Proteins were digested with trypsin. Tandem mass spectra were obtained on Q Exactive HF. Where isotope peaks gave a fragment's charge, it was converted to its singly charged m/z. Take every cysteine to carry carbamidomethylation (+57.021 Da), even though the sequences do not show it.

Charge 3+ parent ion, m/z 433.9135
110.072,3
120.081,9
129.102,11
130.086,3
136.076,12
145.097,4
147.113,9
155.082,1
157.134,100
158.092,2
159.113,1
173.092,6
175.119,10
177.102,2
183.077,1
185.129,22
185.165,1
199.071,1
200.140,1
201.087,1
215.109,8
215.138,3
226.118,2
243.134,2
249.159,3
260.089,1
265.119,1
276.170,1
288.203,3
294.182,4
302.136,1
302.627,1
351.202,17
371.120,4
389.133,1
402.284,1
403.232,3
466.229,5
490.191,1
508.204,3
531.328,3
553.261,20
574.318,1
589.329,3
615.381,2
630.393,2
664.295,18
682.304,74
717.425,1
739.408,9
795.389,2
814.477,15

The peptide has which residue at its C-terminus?
Arginine (R).

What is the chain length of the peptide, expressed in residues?
Number of residues: 12.

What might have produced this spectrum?
LATAEPSVEVKR
How sure: almost certain, 99%

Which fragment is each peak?
- y1, 175.119
- y3, 402.284
- y4, 531.328
- y5, 630.393
- y6, 717.425
- y7, 814.477
- b2, 185.129
- y1-NH3, 158.092
- a2, 157.134
- internal TAE, 302.136